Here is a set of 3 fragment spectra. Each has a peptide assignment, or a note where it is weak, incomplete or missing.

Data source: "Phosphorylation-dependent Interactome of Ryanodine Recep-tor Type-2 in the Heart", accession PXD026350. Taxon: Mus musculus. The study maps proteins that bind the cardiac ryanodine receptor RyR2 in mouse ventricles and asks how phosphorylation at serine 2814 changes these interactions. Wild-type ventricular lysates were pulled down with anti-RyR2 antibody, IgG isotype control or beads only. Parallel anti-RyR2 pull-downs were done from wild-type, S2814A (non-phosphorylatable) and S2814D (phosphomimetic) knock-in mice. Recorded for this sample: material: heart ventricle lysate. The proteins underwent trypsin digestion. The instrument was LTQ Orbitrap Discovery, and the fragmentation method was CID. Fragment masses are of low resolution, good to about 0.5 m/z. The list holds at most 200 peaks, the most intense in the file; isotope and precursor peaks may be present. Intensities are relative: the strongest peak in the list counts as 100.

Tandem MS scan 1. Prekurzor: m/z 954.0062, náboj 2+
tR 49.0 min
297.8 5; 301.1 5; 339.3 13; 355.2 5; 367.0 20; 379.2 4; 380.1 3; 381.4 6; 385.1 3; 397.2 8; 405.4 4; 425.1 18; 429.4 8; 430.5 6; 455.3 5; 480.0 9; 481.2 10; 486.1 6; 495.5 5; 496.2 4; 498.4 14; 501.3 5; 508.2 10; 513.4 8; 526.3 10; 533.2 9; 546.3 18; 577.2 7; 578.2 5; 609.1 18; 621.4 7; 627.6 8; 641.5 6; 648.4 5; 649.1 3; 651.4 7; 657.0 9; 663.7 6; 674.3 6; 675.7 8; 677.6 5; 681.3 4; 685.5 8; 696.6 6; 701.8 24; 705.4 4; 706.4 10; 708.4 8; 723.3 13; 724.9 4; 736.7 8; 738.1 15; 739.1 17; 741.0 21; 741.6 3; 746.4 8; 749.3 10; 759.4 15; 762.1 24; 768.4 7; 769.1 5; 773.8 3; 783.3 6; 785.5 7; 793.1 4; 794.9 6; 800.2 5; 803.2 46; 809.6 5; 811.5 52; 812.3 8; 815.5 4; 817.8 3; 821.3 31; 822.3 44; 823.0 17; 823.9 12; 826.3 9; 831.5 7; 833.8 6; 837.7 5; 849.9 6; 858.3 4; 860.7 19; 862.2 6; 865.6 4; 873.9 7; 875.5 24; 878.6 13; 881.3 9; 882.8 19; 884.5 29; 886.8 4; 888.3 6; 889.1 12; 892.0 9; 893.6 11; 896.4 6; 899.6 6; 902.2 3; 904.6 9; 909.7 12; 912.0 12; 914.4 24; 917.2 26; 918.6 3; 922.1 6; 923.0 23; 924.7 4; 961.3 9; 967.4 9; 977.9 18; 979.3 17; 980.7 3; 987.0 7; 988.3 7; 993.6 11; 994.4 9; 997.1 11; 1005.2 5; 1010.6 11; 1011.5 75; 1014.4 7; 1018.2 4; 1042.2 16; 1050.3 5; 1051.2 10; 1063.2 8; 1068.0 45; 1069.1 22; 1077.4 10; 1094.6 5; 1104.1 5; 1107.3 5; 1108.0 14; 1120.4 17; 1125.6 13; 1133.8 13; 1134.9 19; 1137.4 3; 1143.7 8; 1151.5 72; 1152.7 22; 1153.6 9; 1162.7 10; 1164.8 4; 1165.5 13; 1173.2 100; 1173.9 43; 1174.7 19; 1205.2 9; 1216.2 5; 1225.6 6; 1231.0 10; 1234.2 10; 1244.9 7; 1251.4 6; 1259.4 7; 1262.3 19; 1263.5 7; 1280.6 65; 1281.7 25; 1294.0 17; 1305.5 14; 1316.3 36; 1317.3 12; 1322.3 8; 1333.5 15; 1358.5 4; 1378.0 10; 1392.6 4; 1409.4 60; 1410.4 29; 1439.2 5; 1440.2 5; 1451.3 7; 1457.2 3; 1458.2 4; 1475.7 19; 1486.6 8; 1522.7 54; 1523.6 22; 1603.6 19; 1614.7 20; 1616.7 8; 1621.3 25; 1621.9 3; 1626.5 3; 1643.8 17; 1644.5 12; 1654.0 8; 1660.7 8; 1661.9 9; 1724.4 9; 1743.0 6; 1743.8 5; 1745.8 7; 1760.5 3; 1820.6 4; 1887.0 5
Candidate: [+57.0215]-EVVLEEGTTAFKNWVK
Confidence in the match: 0.40
Next best: E[+57.0215]VVLEEGTTAFKNWVK (prob. 0.30)
Precursor neutral mass: 1905.998 Da
Ion assignments under the best match: 546.3 y4, 674.3 y5, 821.3 y6, 993.6 y8, 1094.6 y9, 1151.5 y10, 1280.6 y11, 1522.7 y13, 811.5 y14^2, 385.1 b3, 914.4 b8, 1475.7 b13, 1392.6 y12-NH3, 609.1 b5-H2O, 896.4 b8-H2O, 1643.8 b14-H2O, 994.4 y8 13C, 1152.7 y10 13C, 1281.7 y11 13C, 1523.6 y13 13C

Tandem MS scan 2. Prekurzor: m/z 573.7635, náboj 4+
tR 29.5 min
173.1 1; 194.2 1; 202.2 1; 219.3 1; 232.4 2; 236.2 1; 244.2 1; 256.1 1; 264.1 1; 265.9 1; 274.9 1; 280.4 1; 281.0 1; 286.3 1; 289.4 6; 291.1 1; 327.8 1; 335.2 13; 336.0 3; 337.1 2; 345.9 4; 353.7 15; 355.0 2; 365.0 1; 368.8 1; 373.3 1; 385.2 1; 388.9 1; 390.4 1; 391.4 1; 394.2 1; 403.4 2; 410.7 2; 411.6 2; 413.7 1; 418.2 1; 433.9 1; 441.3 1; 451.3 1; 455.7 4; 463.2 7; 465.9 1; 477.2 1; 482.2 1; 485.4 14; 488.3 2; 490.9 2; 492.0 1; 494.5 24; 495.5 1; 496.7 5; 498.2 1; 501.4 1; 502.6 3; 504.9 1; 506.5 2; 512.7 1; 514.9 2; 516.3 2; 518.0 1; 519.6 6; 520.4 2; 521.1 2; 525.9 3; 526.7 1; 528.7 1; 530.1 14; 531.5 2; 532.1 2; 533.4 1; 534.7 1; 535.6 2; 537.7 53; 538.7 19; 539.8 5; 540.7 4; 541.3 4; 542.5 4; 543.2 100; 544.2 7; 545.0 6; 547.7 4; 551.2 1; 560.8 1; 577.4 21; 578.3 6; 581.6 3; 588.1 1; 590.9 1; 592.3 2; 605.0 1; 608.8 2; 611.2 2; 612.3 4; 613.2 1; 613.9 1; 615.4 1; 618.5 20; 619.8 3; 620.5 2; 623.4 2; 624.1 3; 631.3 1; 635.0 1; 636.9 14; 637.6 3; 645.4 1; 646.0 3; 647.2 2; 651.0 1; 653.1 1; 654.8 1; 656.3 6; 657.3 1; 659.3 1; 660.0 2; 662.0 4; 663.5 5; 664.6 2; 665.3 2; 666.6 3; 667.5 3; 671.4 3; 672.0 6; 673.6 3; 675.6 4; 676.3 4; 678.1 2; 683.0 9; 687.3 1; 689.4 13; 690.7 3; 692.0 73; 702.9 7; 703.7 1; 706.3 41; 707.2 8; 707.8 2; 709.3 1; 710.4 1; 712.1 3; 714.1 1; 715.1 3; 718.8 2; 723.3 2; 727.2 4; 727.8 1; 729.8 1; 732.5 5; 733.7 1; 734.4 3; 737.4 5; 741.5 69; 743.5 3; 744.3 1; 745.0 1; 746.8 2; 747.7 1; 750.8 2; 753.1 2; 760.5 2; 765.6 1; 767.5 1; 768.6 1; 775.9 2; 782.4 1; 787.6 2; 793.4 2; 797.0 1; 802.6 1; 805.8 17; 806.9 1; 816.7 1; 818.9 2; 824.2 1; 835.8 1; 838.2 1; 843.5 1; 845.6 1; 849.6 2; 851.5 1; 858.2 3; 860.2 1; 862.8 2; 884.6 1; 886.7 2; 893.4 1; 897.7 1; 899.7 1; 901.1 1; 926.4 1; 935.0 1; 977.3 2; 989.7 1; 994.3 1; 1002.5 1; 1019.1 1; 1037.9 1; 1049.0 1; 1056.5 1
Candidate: unassigned
Precursor neutral mass: 2291.025 Da

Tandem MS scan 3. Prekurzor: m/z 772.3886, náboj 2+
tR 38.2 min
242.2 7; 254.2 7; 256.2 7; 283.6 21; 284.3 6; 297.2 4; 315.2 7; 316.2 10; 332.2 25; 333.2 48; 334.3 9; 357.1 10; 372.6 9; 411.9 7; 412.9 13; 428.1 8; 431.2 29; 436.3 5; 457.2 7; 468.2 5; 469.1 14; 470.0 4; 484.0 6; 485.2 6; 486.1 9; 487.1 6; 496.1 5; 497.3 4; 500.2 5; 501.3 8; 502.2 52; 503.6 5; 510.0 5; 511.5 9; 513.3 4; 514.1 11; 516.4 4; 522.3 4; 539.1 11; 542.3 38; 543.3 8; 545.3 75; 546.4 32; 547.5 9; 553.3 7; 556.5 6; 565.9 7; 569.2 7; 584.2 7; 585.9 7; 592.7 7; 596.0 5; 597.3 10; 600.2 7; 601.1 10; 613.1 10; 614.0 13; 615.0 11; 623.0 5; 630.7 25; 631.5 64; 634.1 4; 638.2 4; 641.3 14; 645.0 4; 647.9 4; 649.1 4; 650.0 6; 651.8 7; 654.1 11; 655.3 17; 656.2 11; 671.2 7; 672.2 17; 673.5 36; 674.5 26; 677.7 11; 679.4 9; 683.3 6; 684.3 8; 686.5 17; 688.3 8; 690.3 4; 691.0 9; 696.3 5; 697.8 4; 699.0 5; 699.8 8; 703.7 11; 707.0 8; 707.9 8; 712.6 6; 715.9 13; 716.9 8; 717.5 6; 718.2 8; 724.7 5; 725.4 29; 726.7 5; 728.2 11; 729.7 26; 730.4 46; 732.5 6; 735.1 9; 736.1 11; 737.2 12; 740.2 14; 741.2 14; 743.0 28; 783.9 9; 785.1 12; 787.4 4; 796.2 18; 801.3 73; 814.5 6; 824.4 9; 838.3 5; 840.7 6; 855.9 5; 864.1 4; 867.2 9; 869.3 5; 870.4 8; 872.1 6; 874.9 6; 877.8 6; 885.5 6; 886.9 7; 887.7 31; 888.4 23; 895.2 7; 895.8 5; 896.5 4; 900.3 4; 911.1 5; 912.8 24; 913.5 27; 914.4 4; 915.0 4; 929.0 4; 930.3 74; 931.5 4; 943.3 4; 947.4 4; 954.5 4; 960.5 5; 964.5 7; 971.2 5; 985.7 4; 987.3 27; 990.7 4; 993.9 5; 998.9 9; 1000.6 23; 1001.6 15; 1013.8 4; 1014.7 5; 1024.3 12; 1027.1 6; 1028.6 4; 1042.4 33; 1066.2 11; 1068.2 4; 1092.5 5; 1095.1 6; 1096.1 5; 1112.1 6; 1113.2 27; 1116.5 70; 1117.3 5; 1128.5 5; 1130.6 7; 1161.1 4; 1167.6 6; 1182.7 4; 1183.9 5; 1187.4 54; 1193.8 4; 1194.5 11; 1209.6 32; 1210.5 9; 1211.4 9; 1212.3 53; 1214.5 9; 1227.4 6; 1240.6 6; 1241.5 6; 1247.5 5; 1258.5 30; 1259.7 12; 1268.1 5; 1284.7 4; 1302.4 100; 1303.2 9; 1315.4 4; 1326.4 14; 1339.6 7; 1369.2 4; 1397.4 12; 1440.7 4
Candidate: LQDAE[+57.0215]EAVEAVNAK
Confidence in the match: 0.70
Next best: LQDAEE[+57.0215]AVEAVNAK (prob. 0.05)
Precursor neutral mass: 1542.763 Da
Ion assignments under the best match: 332.2 y3, 431.2 y4, 502.2 y5, 631.5 y6, 730.4 y7, 801.3 y8, 930.3 y9, 1116.5 y10, 1187.4 y11, 1302.4 y12, 715.9 y13^2, 357.1 b3, 428.1 b4, 614.0 b5, 743.0 b6, 1042.4 b9, 1113.2 b10, 1212.3 b11, 1326.4 b12, 1397.4 b13, 596.0 b5-H2O, 796.2 b7-H2O, 1024.3 b9-H2O, 1194.5 b11-H2O, 1117.3 y10 13C